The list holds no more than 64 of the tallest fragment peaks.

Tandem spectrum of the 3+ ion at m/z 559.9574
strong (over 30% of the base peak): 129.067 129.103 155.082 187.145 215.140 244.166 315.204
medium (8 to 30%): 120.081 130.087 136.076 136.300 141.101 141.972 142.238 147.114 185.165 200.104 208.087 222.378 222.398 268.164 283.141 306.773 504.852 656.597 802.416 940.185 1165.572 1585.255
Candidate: AGATLVPEHSWVDAPK
Estimated confidence: 0.90
Elemental formula: C76H116N20O23 | Share of listed intensity explained: 64% | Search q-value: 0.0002 | Protein: Saccharopine dehydrogenase [NAD(+), L-lysine-forming] (SMACR_02849, A0A8S8ZV45) | Position in protein: 168-183
Annotation: {"129.067": "b2", "129.103": "y1-H2O", "130.087": "y1-NH3", "147.114": "y1", "187.145": "internal-TL-CO", "200.104": "b3", "215.140": "internal-TL", "244.166": "y2", "283.141": "b4-H2O", "315.204": "y3", "802.416": "y7", "1165.572": "y10"}

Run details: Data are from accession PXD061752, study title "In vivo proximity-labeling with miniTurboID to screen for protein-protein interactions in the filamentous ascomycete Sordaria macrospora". Organism(s): Sordaria macrospora. Proteins were subjected to digestion with trypsin. The mass spectrometer was Q Exactive HF. The software merged each recognised isotope cluster into one peak at charge 1.